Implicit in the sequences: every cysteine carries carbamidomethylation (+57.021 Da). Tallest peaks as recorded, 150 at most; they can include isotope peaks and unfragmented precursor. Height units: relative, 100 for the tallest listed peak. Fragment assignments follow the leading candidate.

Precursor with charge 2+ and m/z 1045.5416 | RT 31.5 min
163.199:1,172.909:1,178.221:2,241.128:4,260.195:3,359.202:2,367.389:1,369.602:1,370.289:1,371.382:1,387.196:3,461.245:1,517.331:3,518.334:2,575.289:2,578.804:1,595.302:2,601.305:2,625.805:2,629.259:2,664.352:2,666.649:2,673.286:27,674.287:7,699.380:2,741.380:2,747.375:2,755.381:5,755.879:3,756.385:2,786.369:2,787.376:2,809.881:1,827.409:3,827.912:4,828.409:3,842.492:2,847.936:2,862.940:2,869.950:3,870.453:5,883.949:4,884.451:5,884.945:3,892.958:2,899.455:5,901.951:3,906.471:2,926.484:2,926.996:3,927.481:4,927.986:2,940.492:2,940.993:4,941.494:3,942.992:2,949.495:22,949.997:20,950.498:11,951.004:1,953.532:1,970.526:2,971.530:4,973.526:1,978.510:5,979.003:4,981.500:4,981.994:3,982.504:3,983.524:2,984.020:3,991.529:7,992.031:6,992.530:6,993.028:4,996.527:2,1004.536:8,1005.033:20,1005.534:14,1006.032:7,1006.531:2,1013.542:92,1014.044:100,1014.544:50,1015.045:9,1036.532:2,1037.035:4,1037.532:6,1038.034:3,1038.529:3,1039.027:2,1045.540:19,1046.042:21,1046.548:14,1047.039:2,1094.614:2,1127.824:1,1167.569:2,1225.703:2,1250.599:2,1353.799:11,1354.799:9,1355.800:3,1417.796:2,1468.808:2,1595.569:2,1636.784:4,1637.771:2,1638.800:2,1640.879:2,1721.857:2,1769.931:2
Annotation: 1014.044 -> precursor-CH4SO++ isotope; 1013.542 -> precursor-CH4SO++; 1014.544 -> precursor-CH4SO++ 2nd isotope; 673.286 -> b6; 1046.042 -> precursor++ isotope; 1045.540 -> precursor++; 1046.548 -> precursor++ 2nd isotope; 1353.799 -> y12-CH4SO; 1015.045 -> precursor-CH4SO++ 3rd isotope; 1354.799 -> y12-CH4SO isotope; 674.287 -> b6 isotope; 1037.532 -> b9-H2O; 899.455 -> b8; 241.128 -> b2-NH3; 971.530 -> y9-CH4SO; 1037.035 -> precursor-NH3++; 1038.529 -> b9-H2O isotope; 517.331 -> y5; 260.195 -> y2; 387.196 -> b3; 1355.800 -> y12-CH4SO 2nd isotope; 1036.532 -> precursor-H2O++; 787.376 -> b13++; 1167.569 -> b10-NH3; 842.492 -> y8-CH4SO; 518.334 -> y5 isotope; 1417.796 -> y12; 786.369 -> b7; 359.202 -> a3
Candidate peptides:
* TREGNDLLREM(ox)LESGIIK - 90%
Mods: oxidation on M11
Molecular formula: C87H152N26O31S
Precursor mass error: -7.2 ppm
Explained intensity: 58%
Cleavages seen: 6 of 17
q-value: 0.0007
Protein's organism: Flavobacterium johnsoniae
Residues whose order the peaks leave open: T1-E3, G4-D6, R9-E13, S14-I16, I17-K18

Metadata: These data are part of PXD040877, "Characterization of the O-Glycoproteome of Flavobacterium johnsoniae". The sample was obtained from Flavobacterium johnsoniae UW101. Experimental condition: strain: UW101; material: soluble fraction; extract: SDS-PAGE gel bands, trypsin digest. The sample was digested using trypsin. Run on Orbitrap Fusion Lumos.